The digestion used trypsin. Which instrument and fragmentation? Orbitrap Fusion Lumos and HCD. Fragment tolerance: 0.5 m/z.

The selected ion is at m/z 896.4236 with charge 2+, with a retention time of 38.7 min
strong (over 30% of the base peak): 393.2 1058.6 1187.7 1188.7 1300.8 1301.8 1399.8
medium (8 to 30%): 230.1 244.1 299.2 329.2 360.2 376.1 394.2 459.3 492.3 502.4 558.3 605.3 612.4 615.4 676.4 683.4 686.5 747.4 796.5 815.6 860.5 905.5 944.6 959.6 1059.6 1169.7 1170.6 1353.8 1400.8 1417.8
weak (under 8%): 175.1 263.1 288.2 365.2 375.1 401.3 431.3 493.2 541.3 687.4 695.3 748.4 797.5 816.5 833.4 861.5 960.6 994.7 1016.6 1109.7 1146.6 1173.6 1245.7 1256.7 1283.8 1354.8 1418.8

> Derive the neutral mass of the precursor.
Mass (neutral) 1790.833 Da, computed as (m/z − 1.00728) × 2.

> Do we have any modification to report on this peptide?
Yes, it is modified: oxidation on M16.

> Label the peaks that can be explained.
y3 = 393.2, b12 = 1187.7, y10 = 1058.6, b12 iso1 = 1188.7, b14 = 1399.8, y8 = 860.5, y7 = 747.4, y9 = 959.6, b14 iso1 = 1400.8, y10 iso1 = 1059.6, y5 = 605.3, b3 = 244.1, y6 = 676.4, y13 = 1417.8, b12-H2O = 1169.7, y3 iso1 = 394.2, b12-H2O iso1 = 1170.6, y3-NH3 = 376.1, y9 iso1 = 960.6, y8 iso1 = 861.5, y1 = 175.1, y11 = 1173.6, y7 iso1 = 748.4, b4 = 375.1, a13 = 1256.7, y13 iso1 = 1418.8, b8 = 833.4

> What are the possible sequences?
AGDMPFDVVIAAPDAM(ox)R
Estimated confidence: firm, 99%

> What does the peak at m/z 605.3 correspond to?
The peak at m/z 605.3 is assigned to y5, which represents the last 5 residues (PDAMR), charge 1+.

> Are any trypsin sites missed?
No, none.

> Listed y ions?
y1, y3, y5, y6, y7, y8, y9, y10, y11 and y13.

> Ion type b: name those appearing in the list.
b3, b4, b8, b12 and b14.